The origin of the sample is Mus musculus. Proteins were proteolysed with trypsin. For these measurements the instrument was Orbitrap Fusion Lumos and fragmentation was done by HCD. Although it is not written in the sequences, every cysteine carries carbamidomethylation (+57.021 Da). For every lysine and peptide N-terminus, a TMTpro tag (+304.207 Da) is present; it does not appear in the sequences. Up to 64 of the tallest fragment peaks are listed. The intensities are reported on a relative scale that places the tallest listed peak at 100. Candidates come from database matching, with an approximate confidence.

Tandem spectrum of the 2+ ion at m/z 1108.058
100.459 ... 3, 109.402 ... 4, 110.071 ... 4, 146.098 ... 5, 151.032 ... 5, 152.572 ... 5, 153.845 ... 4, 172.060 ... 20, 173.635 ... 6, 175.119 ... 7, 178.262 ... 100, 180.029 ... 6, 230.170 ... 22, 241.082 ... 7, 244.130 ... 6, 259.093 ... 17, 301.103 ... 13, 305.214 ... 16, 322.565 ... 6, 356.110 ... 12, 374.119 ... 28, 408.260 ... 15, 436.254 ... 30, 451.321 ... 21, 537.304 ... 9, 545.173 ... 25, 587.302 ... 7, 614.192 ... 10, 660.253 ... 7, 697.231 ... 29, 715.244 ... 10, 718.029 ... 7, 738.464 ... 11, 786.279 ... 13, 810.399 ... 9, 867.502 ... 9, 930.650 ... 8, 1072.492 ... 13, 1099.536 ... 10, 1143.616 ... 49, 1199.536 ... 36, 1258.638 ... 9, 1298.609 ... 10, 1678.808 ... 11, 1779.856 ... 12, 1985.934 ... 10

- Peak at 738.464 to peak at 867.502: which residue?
  The distance between the peaks is 129.038, which fits the residue mass of glutamate (E), 129.043.

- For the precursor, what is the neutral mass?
  Neutral mass = 2 × (m/z − 1.00728) = 2214.101 Da.

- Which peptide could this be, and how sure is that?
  {"MTGSEFDFEEMKR": "near certain"}

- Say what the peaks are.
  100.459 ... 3 none, 109.402 ... 4 none, 110.071 ... 4 none, 146.098 ... 5 none, 151.032 ... 5 none, 152.572 ... 5 none, 153.845 ... 4 none, 172.060 ... 20 none, 173.635 ... 6 none, 175.119 ... 7 y1, 178.262 ... 100 none, 180.029 ... 6 none, 230.170 ... 22 none, 241.082 ... 7 none, 244.130 ... 6 none, 259.093 ... 17 none, 301.103 ... 13 none, 305.214 ... 16 tag ion, 322.565 ... 6 none, 356.110 ... 12 none, 374.119 ... 28 none, 408.260 ... 15 a1, 436.254 ... 30 b1, 451.321 ... 21 none, 537.304 ... 9 b2, 545.173 ... 25 none, 587.302 ... 7 none, 614.192 ... 10 none, 660.253 ... 7 none, 697.231 ... 29 none, 715.244 ... 10 none, 718.029 ... 7 none, 738.464 ... 11 y3, 786.279 ... 13 none, 810.399 ... 9 b5, 867.502 ... 9 y4, 930.650 ... 8 none, 1072.492 ... 13 b7, 1099.536 ... 10 parent-17^2, 1143.616 ... 49 y6, 1199.536 ... 36 none, 1258.638 ... 9 y7, 1298.609 ... 10 none, 1678.808 ... 11 y11, 1779.856 ... 12 y12, 1985.934 ... 10 none

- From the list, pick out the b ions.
  b1, b2, b5 and b7.

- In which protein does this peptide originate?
  Rab GDP dissociation inhibitor beta (Gdi2, Q61598), residues 424 to 436.